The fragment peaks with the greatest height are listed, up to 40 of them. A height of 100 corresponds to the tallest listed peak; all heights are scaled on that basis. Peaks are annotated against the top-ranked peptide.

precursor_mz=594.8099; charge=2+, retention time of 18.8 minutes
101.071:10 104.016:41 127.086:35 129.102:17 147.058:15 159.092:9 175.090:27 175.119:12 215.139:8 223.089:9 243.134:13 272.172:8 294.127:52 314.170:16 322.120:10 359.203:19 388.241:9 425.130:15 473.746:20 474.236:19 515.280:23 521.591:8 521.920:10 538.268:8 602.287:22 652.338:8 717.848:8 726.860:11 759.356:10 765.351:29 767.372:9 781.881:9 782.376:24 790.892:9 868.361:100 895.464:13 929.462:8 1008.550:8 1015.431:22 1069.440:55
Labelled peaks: y1 +R 175.119 | y3 +GR 388.241 | y8++ 473.746 | y9++ +E 538.268 | b2 +IE 243.134 | b3 +A 314.170 | y6-NH3 759.356 | y8-NH3 929.462 | a2 215.139 | imm W 159.092
Plausible peptides:
  IEAVSWDGRR [very likely, 90%]
Modifications: none | Monoisotopic mass: 1187.6047 Da | Precursor mass error: +0.4 ppm | Intensity explained: 15% | Bond coverage: 5 of 9 | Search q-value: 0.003 | Protein's organism: Akkermansia muciniphila
Probably mixed in: AMQEEWLKDHPEAAK/3 at m/z 594.95, with y5 515.280 | y6 652.338 | y7 767.372 | y8 895.464 | y9 1008.550

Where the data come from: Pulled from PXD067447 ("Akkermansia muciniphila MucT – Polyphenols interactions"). The biological source of the sample is Akkermansia muciniphila ATCC BAA-835. Sample details: strain: MucT (ATCC BAA-835); material: cells; medium: basal medium; treatment: vehicle control; time: 21 h. Digested with trypsin. Fragmentation: HCD; instrument: Orbitrap Exploris 480.